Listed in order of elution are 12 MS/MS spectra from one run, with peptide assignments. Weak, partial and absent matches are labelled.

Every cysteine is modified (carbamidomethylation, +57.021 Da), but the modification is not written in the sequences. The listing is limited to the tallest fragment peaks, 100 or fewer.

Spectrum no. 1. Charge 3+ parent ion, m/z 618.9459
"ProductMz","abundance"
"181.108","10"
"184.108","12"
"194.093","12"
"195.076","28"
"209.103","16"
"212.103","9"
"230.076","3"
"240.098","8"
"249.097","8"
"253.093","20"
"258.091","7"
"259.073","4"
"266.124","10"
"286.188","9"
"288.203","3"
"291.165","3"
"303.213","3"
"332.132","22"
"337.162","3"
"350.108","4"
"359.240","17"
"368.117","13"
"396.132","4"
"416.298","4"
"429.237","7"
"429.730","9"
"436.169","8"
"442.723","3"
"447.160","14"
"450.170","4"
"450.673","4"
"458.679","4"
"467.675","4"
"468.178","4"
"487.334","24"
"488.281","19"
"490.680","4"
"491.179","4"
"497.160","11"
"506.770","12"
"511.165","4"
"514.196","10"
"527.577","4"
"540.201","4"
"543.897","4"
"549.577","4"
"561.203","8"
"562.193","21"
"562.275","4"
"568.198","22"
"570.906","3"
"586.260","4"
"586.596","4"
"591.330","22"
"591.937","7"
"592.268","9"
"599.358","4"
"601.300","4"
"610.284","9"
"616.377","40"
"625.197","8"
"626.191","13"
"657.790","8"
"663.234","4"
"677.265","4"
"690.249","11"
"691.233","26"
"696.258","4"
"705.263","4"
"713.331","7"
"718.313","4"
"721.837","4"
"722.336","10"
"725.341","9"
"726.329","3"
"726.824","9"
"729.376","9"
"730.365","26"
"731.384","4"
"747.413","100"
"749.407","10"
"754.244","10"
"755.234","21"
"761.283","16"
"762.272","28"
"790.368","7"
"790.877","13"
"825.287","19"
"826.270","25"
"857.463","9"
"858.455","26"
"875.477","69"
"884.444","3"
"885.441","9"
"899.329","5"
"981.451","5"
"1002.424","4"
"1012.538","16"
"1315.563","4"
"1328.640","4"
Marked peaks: 303.213 y_2 | 416.298 y_3 | 487.334 y_4 | 616.377 y_5 | 747.413 y_6 | 875.477 y_7 | 1012.538 y_8 | 506.770 y_8++ | 721.837 y_12++ | 790.368 y_13++ | 490.680 b_8++ | 286.188 y_2-NH3 | 599.358 y_5-NH3 | 857.463 y_7-H2O | 858.455 y_7-NH3 | 429.237 y_7-H2O++ | 429.730 y_7-NH3++ | 713.331 y_12-NH3++ | 212.103 b_2-CH4SO | 258.091 b_2-H2O | 259.073 b_2-NH3 | 396.132 b_3-NH3 | 511.165 b_4-NH3 | 625.197 b_5-H2O | 626.191 b_5-NH3 | 754.244 b_6-H2O | 755.234 b_6-NH3 | 825.287 b_7-H2O | 826.270 b_7-NH3 | 181.108 int(AH-CO) | 209.103 int(AH) | 253.093 int(HD) | 266.124 int(HQ) | 337.162 int(AHQ) | 368.117 int(HDD) | 497.160 int(HDDE) | 491.179 b_8++ isotope
Match: QM(ox)HDDEAHQMEALRK (firm, 99%)
Calculated monoisotopic mass: 1853.8149 Da | Precursor mass error: +0.5 ppm | Taxon: Leishmania mexicana

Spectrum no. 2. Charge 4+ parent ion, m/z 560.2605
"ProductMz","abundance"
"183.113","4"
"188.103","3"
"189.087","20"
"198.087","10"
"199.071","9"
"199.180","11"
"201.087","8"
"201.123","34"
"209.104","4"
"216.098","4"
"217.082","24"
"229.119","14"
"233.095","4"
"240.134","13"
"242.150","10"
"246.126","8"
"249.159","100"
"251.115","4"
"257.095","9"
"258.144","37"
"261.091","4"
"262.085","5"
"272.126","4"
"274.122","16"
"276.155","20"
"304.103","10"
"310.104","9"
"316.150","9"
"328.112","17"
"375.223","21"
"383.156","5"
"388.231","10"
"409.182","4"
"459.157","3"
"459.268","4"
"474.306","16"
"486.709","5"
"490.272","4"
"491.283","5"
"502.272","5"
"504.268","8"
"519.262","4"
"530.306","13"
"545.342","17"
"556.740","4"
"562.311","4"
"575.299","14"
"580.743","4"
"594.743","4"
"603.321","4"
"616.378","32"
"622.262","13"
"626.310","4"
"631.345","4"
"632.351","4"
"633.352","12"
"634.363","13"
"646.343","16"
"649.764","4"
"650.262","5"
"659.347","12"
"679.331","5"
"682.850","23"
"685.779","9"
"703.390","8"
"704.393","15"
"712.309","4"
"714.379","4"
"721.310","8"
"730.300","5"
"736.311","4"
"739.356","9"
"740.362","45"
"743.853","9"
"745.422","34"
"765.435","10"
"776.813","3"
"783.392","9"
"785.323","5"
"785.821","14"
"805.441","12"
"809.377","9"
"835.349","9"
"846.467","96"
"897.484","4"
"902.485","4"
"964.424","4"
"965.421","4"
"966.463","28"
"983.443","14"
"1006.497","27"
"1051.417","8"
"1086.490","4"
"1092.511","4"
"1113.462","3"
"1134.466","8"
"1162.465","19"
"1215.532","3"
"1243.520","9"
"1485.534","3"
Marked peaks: 276.155 y_2 | 375.223 y_3 | 504.268 y_4 | 575.299 y_5 | 646.343 y_6 | 783.392 y_7 | 679.331 y_12++ | 743.853 y_13++ | 809.377 y_14++ | 258.144 y_2-H2O | 966.463 y_9-NH3 | 249.159 a_2 | 272.126 int(AAE) | 409.182 int(AEHA)
Match: YLQSEMESMRAEHAAEVEK (firm, 99%)
Calculated monoisotopic mass: 2237.0093 Da | Precursor mass error: +1.6 ppm | Taxon: Leishmania mexicana
Likely also present: ICTEAASIVR (2+), giving 274.122 b_2 | 474.306 y_4 | 545.342 y_5 | 616.378 y_6 | 745.422 y_7 | 846.467 y_8 | 1006.497 y_9

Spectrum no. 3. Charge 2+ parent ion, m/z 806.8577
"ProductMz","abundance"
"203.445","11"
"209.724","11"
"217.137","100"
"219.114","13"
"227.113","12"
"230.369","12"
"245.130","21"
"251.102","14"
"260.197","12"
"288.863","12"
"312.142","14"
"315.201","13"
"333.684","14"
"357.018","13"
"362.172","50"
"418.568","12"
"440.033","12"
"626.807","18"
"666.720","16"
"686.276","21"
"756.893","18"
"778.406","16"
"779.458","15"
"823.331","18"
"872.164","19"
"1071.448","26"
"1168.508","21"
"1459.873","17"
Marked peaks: 227.113 y_2 | 686.276 y_7 | 823.331 y_8 | 245.130 b_2 | 217.137 a_2
Match: MLAPFTEHGSAEDAH (good, 90%)
Calculated monoisotopic mass: 1611.6988 Da | Precursor mass error: +1.3 ppm | Taxon: Leishmania mexicana

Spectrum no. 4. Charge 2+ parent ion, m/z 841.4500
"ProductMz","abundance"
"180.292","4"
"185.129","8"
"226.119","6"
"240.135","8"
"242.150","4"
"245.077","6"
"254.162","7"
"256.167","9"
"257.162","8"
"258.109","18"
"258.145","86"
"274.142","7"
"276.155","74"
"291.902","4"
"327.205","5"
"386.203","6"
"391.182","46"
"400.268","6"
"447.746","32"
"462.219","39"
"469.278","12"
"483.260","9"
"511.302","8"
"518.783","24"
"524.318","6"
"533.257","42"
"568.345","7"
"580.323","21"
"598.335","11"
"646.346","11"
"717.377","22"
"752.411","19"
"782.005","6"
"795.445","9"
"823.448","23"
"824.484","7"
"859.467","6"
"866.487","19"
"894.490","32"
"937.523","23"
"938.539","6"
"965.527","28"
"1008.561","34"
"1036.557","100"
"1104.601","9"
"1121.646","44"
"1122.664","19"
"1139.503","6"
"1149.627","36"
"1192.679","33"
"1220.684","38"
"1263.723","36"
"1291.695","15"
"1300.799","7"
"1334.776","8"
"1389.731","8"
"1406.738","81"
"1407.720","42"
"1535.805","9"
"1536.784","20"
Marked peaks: 276.155 y_2 | 391.182 y_3 | 462.219 y_4 | 533.257 y_5 | 646.346 y_6 | 717.377 y_7 | 859.467 y_9 | 254.162 b_2 | 511.302 b_5 | 598.335 b_6 | 752.411 b_8 | 823.448 b_9 | 894.490 b_10 | 447.746 b_10++ | 965.527 b_11 | 483.260 b_11++ | 1036.557 b_12 | 518.783 b_12++ | 1149.627 b_13 | 1220.684 b_14 | 1291.695 b_15 | 1406.738 b_16 | 1535.805 b_17 | 258.145 y_2-H2O | 580.323 b_6-H2O | 1389.731 b_16-NH3 | 866.487 a_10 | 937.523 a_11 | 1008.561 a_12 | 1121.646 a_13 | 1192.679 a_14 | 1263.723 a_15 | 185.129 int(AL) | 226.119 int(PGA) | 245.077 int(DE) | 256.167 int(AAL) | 258.109 int(AAD) | 327.205 int(AAAL)
Match: RPSGLSPGAAAALAADEK (firm, 99%)
Calculated monoisotopic mass: 1680.8795 Da | Precursor mass error: +3.5 ppm | Taxon: Leishmania mexicana

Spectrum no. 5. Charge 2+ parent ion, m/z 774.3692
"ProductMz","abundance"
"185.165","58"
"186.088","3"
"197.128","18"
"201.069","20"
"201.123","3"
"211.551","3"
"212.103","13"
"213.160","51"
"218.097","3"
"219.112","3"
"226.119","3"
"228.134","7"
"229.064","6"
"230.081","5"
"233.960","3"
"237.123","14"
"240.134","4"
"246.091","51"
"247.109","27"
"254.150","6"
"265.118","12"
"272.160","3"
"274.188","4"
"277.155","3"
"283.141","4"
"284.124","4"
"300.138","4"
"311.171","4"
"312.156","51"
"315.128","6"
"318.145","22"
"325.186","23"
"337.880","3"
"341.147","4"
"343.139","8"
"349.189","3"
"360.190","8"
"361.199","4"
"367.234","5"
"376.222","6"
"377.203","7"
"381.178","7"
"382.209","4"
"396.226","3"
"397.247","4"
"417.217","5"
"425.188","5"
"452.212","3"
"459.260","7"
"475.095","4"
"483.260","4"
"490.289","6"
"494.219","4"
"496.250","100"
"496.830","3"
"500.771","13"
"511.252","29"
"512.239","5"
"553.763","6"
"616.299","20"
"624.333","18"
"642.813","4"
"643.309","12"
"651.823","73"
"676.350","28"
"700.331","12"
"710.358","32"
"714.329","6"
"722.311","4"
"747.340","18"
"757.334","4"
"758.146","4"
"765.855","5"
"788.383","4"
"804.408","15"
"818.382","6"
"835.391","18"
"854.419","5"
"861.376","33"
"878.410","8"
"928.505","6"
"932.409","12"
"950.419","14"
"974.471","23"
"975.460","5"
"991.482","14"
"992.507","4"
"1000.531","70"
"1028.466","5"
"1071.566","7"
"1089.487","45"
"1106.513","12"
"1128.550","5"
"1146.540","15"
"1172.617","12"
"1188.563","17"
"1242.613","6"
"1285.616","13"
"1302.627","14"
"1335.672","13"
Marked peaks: 878.410 y_7 | 991.482 y_8 | 496.250 y_8++ | 1106.513 y_9 | 553.763 y_9++ | 1302.627 y_11 | 651.823 y_11++ | 246.091 b_2 | 343.139 b_3 | 616.299 y_5-NH3 | 747.340 y_6-NH3 | 861.376 y_7-NH3 | 974.471 y_8-NH3 | 1089.487 y_9-NH3 | 1188.563 y_10-NH3 | 1285.616 y_11-NH3 | 642.813 y_11-H2O++ | 643.309 y_11-NH3++ | 700.331 y_12-NH3++ | 229.064 b_2-NH3 | 425.188 b_4-NH3 | 218.097 a_2 | 765.855 p-NH3++ | 311.171 int(NPV) | 312.156 int(PVD)
Match: MNPVDINMGNMRR (good, 90%)
Calculated monoisotopic mass: 1546.7167 Da | Precursor mass error: +4.6 ppm | Taxon: Leishmania mexicana
Likely also present: VIYTAPVQGEITEK (2+), giving 213.160 b_2 | 376.222 b_3 | 377.203 y_3 | 490.289 y_4 | 676.350 y_6 | 804.408 y_7 | 1000.531 y_9 | 1071.566 y_10 | 1172.617 y_11 | 1335.672 y_12

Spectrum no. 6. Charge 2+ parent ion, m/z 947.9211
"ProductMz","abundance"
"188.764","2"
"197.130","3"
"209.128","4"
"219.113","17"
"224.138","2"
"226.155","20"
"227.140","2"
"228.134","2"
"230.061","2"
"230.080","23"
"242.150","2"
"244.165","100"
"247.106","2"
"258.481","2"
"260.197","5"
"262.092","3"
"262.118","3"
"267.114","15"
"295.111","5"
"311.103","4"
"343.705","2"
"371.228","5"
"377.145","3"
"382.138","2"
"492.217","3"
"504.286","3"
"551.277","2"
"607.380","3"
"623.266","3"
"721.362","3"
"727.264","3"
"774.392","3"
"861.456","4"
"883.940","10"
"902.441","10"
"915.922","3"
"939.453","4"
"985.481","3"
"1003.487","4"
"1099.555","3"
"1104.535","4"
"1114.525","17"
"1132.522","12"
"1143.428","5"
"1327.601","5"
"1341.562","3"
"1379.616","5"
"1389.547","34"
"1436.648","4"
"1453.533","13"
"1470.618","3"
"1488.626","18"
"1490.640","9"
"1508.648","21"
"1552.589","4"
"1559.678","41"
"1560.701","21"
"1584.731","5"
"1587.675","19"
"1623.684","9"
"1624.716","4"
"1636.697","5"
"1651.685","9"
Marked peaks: 244.165 y_2 | 295.111 b_2 | 382.138 b_3 | 1453.533 b_11 | 727.264 b_11++ | 1552.589 b_12 | 1651.685 b_13 | 226.155 y_2-H2O | 227.140 y_2-NH3 | 1587.675 b_13-CH4SO | 267.114 a_2 | 1623.684 a_13 | 915.922 p-CH4SO++ | 492.217 int(YRGD)
Match: YMSCCLM(ox)YRGDVVPK (tentative, 50%); alternatively YM(ox)SCCLMYRGDVVPK (tentative, 40%)

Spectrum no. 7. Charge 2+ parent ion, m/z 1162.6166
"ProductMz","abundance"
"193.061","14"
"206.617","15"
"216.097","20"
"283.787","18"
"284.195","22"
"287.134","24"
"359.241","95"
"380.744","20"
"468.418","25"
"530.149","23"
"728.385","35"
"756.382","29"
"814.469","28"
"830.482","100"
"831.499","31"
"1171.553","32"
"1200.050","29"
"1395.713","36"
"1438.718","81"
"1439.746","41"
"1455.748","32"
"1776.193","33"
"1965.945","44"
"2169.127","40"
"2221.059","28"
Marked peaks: 359.241 y_3 | 830.482 y_7 | 1455.748 y_14 | 728.385 y_14++ | 756.382 b_7 | 1438.718 y_14-NH3 | 216.097 int(SQ) | 287.134 int(ASQ)
Match: VASQLEQLPSPASADTVRDALR (tentative, 60%)

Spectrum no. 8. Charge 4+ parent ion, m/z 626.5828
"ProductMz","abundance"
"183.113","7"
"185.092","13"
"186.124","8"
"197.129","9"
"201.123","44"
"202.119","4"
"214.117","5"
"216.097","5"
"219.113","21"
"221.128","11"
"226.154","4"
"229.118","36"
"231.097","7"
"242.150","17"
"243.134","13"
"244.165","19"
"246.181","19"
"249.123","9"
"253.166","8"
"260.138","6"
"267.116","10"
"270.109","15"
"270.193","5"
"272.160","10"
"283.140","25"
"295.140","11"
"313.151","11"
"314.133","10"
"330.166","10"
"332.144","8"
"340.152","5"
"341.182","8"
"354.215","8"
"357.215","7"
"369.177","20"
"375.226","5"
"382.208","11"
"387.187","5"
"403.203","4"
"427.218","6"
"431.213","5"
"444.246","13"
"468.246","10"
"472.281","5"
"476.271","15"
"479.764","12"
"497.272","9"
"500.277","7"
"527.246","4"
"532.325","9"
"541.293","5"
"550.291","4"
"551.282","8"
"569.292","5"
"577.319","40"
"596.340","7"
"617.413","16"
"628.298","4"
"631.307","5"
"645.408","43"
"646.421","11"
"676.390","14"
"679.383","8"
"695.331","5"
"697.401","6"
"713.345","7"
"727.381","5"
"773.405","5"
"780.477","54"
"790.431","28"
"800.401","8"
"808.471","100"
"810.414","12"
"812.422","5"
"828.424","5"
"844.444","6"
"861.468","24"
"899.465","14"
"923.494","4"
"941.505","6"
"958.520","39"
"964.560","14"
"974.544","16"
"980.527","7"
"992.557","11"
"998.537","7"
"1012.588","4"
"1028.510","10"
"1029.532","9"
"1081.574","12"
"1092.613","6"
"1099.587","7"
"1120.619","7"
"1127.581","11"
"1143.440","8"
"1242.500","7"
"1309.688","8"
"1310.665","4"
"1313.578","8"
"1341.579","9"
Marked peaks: 246.181 y_2 | 375.226 y_3 | 476.271 y_4 | 577.319 y_5 | 676.390 y_6 | 790.431 y_7 | 861.468 y_8 | 958.520 y_9 | 479.764 y_9++ | 229.118 b_2 | 330.166 b_3 | 387.187 b_4 | 500.277 b_5 | 631.307 b_6 | 1028.510 b_10 | 1127.581 b_11 | 773.405 b_15++ | 357.215 y_3-H2O | 844.444 y_8-NH3 | 369.177 b_4-H2O | 1309.688 b_13-H2O | 1310.665 b_13-NH3 | 201.123 a_2 | 472.281 a_5 | 1099.587 a_11 | 270.109 int(PGD) | 272.160 int(TGI) | 283.140 int(PAN) | 314.133 int(TTE-H2O) | 332.144 int(TTE) | 382.208 int(PANV) | 403.203 int(TGIM) | 431.213 int(VTTE) | 468.246 int(PGDVV) | 569.292 int(PGDVVT)
Match: VETGIMKPGDVVTFAPANVTTEVK (firm, 99%)
Calculated monoisotopic mass: 2502.3040 Da | Precursor mass error: -0.8 ppm
Likely also present: IRVYLYPSQI (2+), giving 270.193 b_2 | 444.246 y_4 | 532.325 b_4 | 645.408 b_5 | 808.471 b_6 | 992.557 b_8 | 1120.619 b_9

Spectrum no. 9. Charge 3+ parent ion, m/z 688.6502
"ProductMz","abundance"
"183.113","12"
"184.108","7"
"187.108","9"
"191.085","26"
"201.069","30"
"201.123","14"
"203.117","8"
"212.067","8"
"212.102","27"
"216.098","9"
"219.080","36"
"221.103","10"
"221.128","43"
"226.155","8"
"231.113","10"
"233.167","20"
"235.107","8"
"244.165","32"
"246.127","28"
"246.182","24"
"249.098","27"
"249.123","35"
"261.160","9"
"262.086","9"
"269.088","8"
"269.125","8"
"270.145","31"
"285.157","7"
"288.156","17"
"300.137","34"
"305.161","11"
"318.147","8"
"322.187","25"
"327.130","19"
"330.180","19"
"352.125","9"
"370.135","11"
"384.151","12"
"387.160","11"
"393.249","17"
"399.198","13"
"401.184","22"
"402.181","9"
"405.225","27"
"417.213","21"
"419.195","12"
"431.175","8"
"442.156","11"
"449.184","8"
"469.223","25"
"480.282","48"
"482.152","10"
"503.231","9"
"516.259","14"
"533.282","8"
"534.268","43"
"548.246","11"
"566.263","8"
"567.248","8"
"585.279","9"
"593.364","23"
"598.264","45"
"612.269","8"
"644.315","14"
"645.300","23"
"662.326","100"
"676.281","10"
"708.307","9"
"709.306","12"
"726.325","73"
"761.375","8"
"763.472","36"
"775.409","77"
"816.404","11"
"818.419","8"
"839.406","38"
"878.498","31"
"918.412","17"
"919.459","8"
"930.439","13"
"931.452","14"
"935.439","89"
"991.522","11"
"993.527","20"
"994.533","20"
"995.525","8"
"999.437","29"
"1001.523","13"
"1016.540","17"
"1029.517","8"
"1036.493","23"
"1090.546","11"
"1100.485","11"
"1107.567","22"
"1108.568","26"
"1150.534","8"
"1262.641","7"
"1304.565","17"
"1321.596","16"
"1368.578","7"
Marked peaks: 322.187 y_2 | 469.223 y_3 | 598.264 y_4 | 726.325 y_5 | 839.406 y_6 | 999.437 y_7 | 1100.485 y_8 | 219.080 b_2 | 318.147 b_3 | 419.195 b_4 | 566.263 b_5 | 305.161 y_2-NH3 | 405.225 y_3-CH4SO | 534.268 y_4-CH4SO | 662.326 y_5-CH4SO | 708.307 y_5-H2O | 775.409 y_6-CH4SO | 935.439 y_7-CH4SO | 1036.493 y_8-CH4SO | 1150.534 y_9-CH4SO | 1368.578 y_11-NH3 | 201.069 b_2-H2O | 300.137 b_3-H2O | 401.184 b_4-H2O | 1321.596 b_12-NH3 | 191.085 a_2 | 270.145 int(SVT-H2O) | 285.157 int(IGN) | 288.156 int(SVT) | 387.160 int(GNNT) | 399.198 int(IGNN) | 402.181 int(CIQ) | 503.231 int(TCIQ)
Match: MSVTFIGNNTCIQEM(ox)FR (firm, 99%)
Calculated monoisotopic mass: 2062.9275 Da | Precursor mass error: +0.6 ppm

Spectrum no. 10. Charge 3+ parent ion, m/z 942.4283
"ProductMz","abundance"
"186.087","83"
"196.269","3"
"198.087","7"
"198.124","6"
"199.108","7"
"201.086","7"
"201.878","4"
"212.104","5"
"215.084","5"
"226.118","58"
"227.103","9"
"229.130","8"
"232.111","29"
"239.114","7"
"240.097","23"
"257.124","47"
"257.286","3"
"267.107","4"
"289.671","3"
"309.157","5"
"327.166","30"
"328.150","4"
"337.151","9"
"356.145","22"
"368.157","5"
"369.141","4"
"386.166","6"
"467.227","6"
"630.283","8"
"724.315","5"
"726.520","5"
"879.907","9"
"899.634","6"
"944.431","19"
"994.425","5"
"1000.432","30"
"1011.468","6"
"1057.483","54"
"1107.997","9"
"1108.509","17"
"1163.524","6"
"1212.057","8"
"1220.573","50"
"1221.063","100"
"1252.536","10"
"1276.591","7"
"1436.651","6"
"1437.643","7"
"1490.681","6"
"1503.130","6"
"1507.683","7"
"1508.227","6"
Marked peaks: 467.227 y_3 | 724.315 y_5 | 1011.468 y_7 | 879.907 y_14++ | 944.431 y_15++ | 1057.483 y_17++ | 1107.997 y_18++ | 1220.573 y_20++ | 186.087 b_2 | 257.124 b_3 | 386.166 b_4 | 994.425 y_7-NH3 | 1252.536 y_9-NH3 | 1436.651 y_11-NH3 | 1507.683 y_12-NH3 | 1000.432 y_16-NH3++ | 1163.524 y_19-NH3++ | 1212.057 y_20-NH3++ | 239.114 b_3-H2O | 240.097 b_3-NH3 | 368.157 b_4-H2O | 369.141 b_4-NH3 | 229.130 a_3 | 198.124 int(PQ-CO) | 199.108 int(TP) | 201.086 int(AE) | 226.118 int(PQ) | 227.103 int(EP) | 309.157 int(PQT-H2O) | 327.166 int(PQT) | 328.150 int(TPE) | 356.145 int(PEE) | 1437.643 y_11-NH3 isotope
Match: NAAEPQTPEEYAAAIEEMRQEYER (good, 90%)
Calculated monoisotopic mass: 2824.2610 Da | Precursor mass error: +0.7 ppm | Taxon: Leishmania mexicana

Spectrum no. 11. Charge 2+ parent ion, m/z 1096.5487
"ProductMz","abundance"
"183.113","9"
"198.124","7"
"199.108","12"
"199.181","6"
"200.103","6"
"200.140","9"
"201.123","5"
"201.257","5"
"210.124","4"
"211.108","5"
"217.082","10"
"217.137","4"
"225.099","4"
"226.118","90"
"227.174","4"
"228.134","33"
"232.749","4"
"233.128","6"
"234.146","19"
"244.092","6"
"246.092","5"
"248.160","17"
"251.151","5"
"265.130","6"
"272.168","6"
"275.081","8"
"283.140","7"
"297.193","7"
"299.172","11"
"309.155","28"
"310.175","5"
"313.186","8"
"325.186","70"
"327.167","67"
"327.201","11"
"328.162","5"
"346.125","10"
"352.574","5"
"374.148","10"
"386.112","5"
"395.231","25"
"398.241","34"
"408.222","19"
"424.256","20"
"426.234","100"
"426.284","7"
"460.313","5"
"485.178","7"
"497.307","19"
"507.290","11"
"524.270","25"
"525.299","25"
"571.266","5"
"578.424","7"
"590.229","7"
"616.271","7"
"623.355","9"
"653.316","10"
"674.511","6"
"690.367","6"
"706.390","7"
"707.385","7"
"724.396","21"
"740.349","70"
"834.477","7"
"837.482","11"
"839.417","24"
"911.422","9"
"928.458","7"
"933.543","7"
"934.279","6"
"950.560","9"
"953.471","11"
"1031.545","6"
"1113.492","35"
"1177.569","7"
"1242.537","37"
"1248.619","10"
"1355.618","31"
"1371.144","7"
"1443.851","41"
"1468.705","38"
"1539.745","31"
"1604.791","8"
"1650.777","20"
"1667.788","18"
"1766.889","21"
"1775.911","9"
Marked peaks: 248.160 y_2 | 395.231 y_3 | 524.270 y_4 | 653.316 y_5 | 740.349 y_6 | 839.417 y_7 | 953.471 y_8 | 1113.492 y_9 | 1242.537 y_10 | 1355.618 y_11 | 1468.705 y_12 | 1539.745 y_13 | 1667.788 y_14 | 1766.889 y_15 | 199.108 b_2 | 327.167 b_3 | 426.234 b_4 | 525.299 b_5 | 724.396 b_7 | 837.482 b_8 | 950.560 b_9 | 1650.777 y_14-NH3 | 309.155 b_3-H2O | 408.222 b_4-H2O | 507.290 b_5-H2O | 706.390 b_7-H2O | 707.385 b_7-NH3 | 933.543 b_9-NH3 | 299.172 a_3 | 398.241 a_4 | 497.307 a_5 | 198.124 int(PQ-CO) | 199.181 int(LI-CO) | 200.103 int(QA) | 200.140 int(QV-CO) | 217.082 int(SE) | 226.118 int(PQ) | 227.174 int(LI) | 228.134 int(QV) | 275.081 int(CN) | 313.186 int(QAL) | 325.186 int(PQV) | 327.201 int(QVV) | 346.125 int(SEE) | 374.148 int(CNV) | 424.256 int(PQVV) | 623.355 int(PQVVQA)
Match: TPQVVQALIECNVSEEFTK (firm, 99%)
Calculated monoisotopic mass: 2191.0831 Da | Precursor mass error: -0.1 ppm | Taxon: Leishmania mexicana

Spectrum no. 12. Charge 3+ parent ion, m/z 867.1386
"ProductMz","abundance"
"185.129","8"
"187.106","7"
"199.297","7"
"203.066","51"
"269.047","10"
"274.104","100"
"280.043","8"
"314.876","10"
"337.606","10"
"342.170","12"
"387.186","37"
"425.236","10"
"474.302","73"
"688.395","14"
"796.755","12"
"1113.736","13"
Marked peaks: 474.302 y_4 | 688.395 y_6 | 203.066 b_2 | 274.104 b_3 | 387.186 b_4 | 185.129 int(AI)
Match: SDAILDVVALLSNTDIRDVDSIVR (tentative, 60%)

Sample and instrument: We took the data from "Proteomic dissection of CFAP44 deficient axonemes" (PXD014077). Biological source: Leishmania mexicana MHOM/GT/2001/U1103. Sample conditions: strain: MHOM/GT/2001/U1103 Cas9 T7; material: flagellar skeletons (axonemes) of promastigotes; genotype: parental (Cas9 T7); extract: detergent- and salt-insoluble flagellar skeleton fraction. The digest was prepared with trypsin. Instrument: Q Exactive (fragmentation by HCD).